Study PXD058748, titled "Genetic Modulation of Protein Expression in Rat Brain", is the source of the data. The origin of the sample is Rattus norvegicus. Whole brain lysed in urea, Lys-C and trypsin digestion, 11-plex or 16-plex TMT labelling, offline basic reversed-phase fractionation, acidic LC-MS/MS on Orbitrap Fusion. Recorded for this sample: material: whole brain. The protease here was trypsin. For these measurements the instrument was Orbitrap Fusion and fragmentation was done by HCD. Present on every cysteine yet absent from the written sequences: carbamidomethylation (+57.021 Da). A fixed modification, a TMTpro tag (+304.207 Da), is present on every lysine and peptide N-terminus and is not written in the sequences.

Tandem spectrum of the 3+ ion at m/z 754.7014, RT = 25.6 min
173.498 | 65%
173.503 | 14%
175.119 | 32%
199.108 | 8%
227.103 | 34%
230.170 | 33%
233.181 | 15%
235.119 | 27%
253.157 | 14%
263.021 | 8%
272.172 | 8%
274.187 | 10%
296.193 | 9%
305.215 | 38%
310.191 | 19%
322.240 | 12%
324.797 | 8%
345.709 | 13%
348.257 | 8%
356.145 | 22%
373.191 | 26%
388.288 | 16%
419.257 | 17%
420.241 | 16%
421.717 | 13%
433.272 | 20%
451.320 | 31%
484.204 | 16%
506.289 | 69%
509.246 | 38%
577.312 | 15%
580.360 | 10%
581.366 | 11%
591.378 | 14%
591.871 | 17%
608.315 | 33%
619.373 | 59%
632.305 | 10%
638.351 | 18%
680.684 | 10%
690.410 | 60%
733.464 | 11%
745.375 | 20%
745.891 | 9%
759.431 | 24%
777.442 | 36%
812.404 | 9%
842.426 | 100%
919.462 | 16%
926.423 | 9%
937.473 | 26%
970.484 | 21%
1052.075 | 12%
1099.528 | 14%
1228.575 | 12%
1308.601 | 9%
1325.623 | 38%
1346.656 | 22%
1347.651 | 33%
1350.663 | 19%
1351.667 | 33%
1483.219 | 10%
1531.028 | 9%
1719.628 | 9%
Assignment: NSIASCPEEQPHVGNYR
Estimated confidence: very strong
Alternative assignments: none
Chemical formula: C89[13C]7H149N27[15N]2O32S
Monoisotopic mass: 2261.0820 Da
Error: +0.2 ppm
Explained intensity: 58%
Cleavages seen: 14 of 16
Source protein: MAP/microtubule affinity-regulating kinase 4 (Mark4, D4A6T9)
Residues: 44-60
Measured neutral mass: 2261.082 Da
Order not fixed by the main ion series: G14-Y16
What each peak is:
173.498 | 65% = ?
173.503 | 14% = ?
175.119 | 32% = y1
199.108 | 8% = PE-CO internal
227.103 | 34% = PE internal
230.170 | 33% = ?
233.181 | 15% = ?
235.119 | 27% = PH internal
253.157 | 14% = ?
263.021 | 8% = ?
272.172 | 8% = ?
274.187 | 10% = ?
296.193 | 9% = ?
305.215 | 38% = tag ion
310.191 | 19% = ?
322.240 | 12% = ?
324.797 | 8% = ?
345.709 | 13% = ?
348.257 | 8% = ?
356.145 | 22% = PEE internal
373.191 | 26% = y6++
388.288 | 16% = ?
419.257 | 17% = b1
420.241 | 16% = ?
421.717 | 13% = y7++
433.272 | 20% = ?
451.320 | 31% = ?
484.204 | 16% = PEEQ internal
506.289 | 69% = b2
509.246 | 38% = y4
577.312 | 15% = ?
580.360 | 10% = ?
581.366 | 11% = ?
591.378 | 14% = a3
591.871 | 17% = ?
608.315 | 33% = y5
619.373 | 59% = b3
632.305 | 10% = ?
638.351 | 18% = ?
680.684 | 10% = ?
690.410 | 60% = b4
733.464 | 11% = ?
745.375 | 20% = y6
745.891 | 9% = ?
759.431 | 24% = b5-H2O
777.442 | 36% = b5
812.404 | 9% = ?
842.426 | 100% = y7
919.462 | 16% = b6-H2O
926.423 | 9% = ?
937.473 | 26% = b6
970.484 | 21% = y8
1052.075 | 12% = ?
1099.528 | 14% = y9
1228.575 | 12% = y10
1308.601 | 9% = y11-NH3
1325.623 | 38% = y11
1346.656 | 22% = ?
1347.651 | 33% = ?
1350.663 | 19% = ?
1351.667 | 33% = ?
1483.219 | 10% = ?
1531.028 | 9% = ?
1719.628 | 9% = ?